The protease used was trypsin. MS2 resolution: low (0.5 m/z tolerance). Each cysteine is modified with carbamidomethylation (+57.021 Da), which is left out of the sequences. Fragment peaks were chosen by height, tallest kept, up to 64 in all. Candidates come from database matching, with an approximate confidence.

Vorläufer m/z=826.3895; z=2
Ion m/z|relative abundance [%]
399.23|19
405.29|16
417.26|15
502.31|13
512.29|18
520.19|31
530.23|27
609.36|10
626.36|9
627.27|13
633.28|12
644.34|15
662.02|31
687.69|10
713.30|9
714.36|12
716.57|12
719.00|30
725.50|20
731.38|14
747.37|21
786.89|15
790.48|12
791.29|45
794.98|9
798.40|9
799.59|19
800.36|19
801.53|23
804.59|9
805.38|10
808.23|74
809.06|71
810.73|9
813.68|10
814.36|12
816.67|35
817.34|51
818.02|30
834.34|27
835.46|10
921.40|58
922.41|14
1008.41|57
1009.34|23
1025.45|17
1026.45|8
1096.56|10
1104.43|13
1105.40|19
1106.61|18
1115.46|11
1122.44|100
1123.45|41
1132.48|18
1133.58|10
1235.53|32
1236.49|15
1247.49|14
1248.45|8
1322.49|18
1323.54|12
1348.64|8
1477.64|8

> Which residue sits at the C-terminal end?
Arginine, R.

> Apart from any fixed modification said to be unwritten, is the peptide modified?
Negative.

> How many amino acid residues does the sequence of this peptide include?
Length: 15 residues.

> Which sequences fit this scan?
* SDTLLNSSSNLDTER - very strong, 99%

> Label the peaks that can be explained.
y3 = 405.29, y4 = 520.19, y5 = 633.28, y6 = 747.37, y7 = 834.34, y8 = 921.40, y9 = 1008.41, y10 = 1122.44, y11 = 1235.53, y12 = 1348.64, y13(2+) = 725.50, b4 = 417.26, b5 = 530.23, b6 = 644.34, b7 = 731.38, b11 = 1132.48, b12 = 1247.49, b14 = 1477.64, y10-NH3 = 1105.40, b4-H2O = 399.23, b5-H2O = 512.29, b6-H2O = 626.36, b6-NH3 = 627.27, b7-H2O = 713.30, b7-NH3 = 714.36, b11-NH3 = 1115.46, prec-H2O(2+) = 817.34, y7+i = 835.46, y8+i = 922.41, y9+i = 1009.34, y10+i = 1123.45, b11+i = 1133.58, y11+i = 1236.49, b12+i = 1248.45

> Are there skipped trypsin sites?
The peptide contains none.

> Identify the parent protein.
Uncharacterized protein (CGI_10026212, K1RDP7), residues 256 to 270.